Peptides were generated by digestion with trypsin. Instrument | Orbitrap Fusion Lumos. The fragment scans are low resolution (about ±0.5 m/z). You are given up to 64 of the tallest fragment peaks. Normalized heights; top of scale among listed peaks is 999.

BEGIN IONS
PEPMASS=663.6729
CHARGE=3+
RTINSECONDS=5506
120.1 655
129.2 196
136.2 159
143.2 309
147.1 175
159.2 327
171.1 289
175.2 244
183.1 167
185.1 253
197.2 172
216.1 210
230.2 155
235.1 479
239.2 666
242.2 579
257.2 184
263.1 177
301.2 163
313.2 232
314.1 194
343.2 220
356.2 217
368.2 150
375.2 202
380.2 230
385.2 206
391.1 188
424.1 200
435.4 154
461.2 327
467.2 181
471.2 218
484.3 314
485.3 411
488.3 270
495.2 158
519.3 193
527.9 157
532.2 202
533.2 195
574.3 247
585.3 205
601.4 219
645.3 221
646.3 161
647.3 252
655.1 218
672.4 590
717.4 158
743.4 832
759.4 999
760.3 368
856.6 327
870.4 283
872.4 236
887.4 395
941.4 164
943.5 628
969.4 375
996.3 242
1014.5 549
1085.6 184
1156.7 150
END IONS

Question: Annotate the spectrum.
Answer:
y1 +K	147.1
y4 +NSL	461.2
y5 +I	574.3
y7 +GQ	759.4
y7^2	380.2
y8 +Q	887.4
b2 +DF	263.1
b3 +Q	391.1
b4 +Q	519.3
b5 +Q	647.3
b8^2 +IDN	495.2
y1-18	129.2
y2-18	242.2
b15-18^2	856.6
a2	235.1
immonium F	120.1

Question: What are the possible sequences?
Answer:
#1 DFQQQIDNLQGQINSLK (99%)

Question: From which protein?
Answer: Putative virion structural protein 20 (SPN3US_0167, G5DER0), residues 322 to 338.